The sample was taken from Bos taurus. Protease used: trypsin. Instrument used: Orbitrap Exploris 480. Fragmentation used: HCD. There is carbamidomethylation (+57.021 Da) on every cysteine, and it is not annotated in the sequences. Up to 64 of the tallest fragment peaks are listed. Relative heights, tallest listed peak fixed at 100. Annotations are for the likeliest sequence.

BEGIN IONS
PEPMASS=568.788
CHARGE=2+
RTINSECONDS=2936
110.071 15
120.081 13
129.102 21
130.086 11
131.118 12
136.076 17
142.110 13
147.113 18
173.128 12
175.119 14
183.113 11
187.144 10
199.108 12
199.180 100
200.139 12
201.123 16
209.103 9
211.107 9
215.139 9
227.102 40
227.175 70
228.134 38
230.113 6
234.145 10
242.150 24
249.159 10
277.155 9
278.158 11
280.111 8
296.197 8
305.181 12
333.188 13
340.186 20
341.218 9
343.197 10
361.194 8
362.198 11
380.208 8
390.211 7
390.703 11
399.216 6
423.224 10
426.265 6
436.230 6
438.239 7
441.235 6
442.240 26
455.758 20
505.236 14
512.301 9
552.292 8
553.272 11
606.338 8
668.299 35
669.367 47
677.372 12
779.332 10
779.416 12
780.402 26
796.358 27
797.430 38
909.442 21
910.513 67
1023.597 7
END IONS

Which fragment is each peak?
mz,ion
136.076,imm(Y)
175.119,y1
200.139,a2
211.107,b2-NH3
228.134,b2
333.188,y3
341.218,b3
505.236,y5
668.299,y6
779.332,y7-NH3
796.358,y7
909.442,y8

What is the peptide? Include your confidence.
LNIQYGDSAR
Probability: 0.99

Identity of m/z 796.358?
m/z 796.358 represents y7, namely the last 7 residues (QYGDSAR), charge 1+.

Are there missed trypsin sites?
None were missed.

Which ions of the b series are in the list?
b2 and b3.